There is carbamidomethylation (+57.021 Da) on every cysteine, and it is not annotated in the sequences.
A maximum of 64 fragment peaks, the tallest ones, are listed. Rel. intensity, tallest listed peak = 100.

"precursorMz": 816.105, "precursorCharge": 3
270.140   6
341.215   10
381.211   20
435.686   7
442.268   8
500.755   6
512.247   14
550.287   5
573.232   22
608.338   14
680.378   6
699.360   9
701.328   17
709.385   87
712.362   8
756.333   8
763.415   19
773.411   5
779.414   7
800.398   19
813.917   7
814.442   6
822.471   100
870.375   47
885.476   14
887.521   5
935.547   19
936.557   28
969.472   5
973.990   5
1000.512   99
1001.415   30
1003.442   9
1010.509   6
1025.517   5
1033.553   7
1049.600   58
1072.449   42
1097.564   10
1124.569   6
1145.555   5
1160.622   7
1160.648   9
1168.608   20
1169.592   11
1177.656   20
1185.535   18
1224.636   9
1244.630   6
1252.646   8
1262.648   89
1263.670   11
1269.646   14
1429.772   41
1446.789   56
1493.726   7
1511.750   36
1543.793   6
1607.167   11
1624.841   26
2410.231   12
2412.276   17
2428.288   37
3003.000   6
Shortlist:
* TVVKPCSLDPATQNLITNIFSK (99%)
Modified residues: only the fixed ones
Molecular formula: C108H180N28O34S
Monoisotopic mass: 2445.2937 Da
Share of listed intensity explained: 57%
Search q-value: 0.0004
Protein match: Protein mono-ADP-ribosyltransferase PARP3 (Parp3, Q3ULW8)
Residues: 177-198
Protein's organism: Mus musculus
Precursor neutral mass: 2445.293 Da
Fragment matches: 822.471 y7 | 1000.512 b9 | 709.385 y6 | 1049.600 y9 | 1446.789 y13 | 1429.772 y13-NH3 | 1511.750 b14 | 1624.841 b15 | 573.232 internal PCSLD | 1177.656 y10 | 1168.608 b11 | 381.211 y3 | 935.547 y8 | 608.338 y5 | 885.476 b8 | 512.247 internal PATQN | 1269.646 b12 | 1097.564 b10 | 341.215 internal NLI | 699.360 b13++ | 442.268 internal NLIT | 1033.553 b19++ | 1160.622 y10-NH3 | 1493.726 b14-H2O | 1543.793 y14-H2O | 500.755 b9++

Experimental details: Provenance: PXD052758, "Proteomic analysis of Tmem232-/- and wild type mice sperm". The biological source of the sample is Mus musculus. The sample: material: sperm from caudal epididymis; time: 8 weeks old; multiplexed genotypes: Tmem232 knockout and wild type. Enzymatic digestion was performed using trypsin. MS/MS acquired on timsTOF Pro. Fragment peaks have been charge-reduced to 1+ wherever their charge could be determined.